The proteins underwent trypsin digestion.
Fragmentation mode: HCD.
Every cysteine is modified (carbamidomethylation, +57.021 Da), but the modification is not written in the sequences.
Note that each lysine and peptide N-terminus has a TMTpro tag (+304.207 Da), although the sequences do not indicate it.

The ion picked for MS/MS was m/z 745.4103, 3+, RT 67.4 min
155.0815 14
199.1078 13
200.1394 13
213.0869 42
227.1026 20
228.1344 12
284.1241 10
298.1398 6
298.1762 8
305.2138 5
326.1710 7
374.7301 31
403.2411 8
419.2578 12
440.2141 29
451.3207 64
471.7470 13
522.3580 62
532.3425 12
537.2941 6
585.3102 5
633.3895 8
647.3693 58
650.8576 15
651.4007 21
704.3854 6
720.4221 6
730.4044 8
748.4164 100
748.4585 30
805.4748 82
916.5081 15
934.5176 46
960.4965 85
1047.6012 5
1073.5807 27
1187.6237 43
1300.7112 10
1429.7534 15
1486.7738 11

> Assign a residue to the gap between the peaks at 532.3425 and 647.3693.
The gap equals 115.0268 and corresponds to aspartate (D), which has a residue mass of 115.0269.

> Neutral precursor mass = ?
Result 2233.209 Da; calc: (m/z − 1.00728) × 3.

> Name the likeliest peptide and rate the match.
{"NLDTPDINIEGPEAK": "99%"}

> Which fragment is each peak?
451.32 (y1 +K); 522.36 (y2 +A); 651.40 (y3 +E); 748.46 (y4 +P); 374.73 (y4^2+); 805.47 (y5 +G); 403.24 (y5^2+); 934.52 (y6 +E); 1047.60 (y7 +I); 419.26 (b1 +N); 532.34 (b2 +L); 647.37 (b3 +D); 748.42 (b4 +T); 960.50 (b6 +PD); 1073.58 (b7 +I); 1187.62 (b8 +N); 1300.71 (b9 +I); 1429.75 (b10 +E); 1486.77 (b11 +G); 633.39 (y3-H2O); 916.51 (y6-H2O); 730.40 (b4-H2O); 720.42 (a4); 155.08 (int(GP)); 199.11 (int(TP)); 200.14 (int(IN-CO)); 213.09 (int(PD)); 227.10 (int(PE)); 228.13 (int(IN)); 284.12 (int(EGP)); 298.14 (int(PEA)); 326.17 (int(PDI)); 440.21 (int(PDIN)); 305.21 (cleaved tag)

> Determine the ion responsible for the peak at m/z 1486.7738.
m/z 1486.7738 is identified as b11, representing the first 11 residues (NLDTPDINIEG), charge 1+.

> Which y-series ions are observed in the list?
y1, y2, y3, y4, y5, y6 and y7.

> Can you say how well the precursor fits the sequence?
Theoretical m/z 745.4102; mass error +0.2 ppm.